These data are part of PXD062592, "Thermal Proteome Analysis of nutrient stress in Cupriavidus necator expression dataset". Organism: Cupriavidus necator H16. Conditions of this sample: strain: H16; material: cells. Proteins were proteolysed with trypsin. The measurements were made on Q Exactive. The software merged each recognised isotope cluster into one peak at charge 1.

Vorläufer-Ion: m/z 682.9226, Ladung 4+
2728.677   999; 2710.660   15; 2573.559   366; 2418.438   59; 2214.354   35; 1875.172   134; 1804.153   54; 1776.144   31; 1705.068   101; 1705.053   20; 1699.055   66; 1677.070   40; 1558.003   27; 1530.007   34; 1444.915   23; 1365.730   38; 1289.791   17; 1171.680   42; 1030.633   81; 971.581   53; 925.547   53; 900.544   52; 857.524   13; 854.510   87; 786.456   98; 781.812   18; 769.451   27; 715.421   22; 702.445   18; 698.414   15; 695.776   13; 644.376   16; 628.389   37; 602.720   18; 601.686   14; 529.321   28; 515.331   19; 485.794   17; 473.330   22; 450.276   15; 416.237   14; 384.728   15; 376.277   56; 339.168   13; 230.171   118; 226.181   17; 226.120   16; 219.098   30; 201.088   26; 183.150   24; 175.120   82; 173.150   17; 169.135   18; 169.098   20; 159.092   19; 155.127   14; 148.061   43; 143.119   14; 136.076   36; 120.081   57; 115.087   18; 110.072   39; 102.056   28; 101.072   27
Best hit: (tmt)-TGK(tmt)IGDGK(tmt)IFVAPIEQVIR - high
Modified residues: a TMT 6/10/11-plex tag on the N-terminus, a TMT 6/10/11-plex tag on K3 and a TMT 6/10/11-plex tag on K8
Elemental formula: C117[13C]12H217N28[15N]3O32
Calculated monoisotopic mass: 2727.6620 Da
Error: -0.2 ppm
Matched intensity: 58%
Bonds covered: 9 of 18
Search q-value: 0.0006
Protein's organism: Cupriavidus necator
Neutral mass: 2727.661 Da
Interpreted peaks:
- 101.072: imm(Q)
- 102.056: imm(E)
- 120.081: imm(F)
- 175.120: y1
- 230.171: intact tag
- 515.331: y4
- 644.376: y5
- 695.776: b14+++
- 854.510: y7
- 925.547: y8
- 1030.633: b6
- 1171.680: y10
- 1444.915: b8
- 1530.007: a9
- 1558.003: b9
- 1677.070: a10
- 1699.055: y13
- 1705.068: b10
- 1875.172: b12
- 2214.354: b15
- 2728.677: prec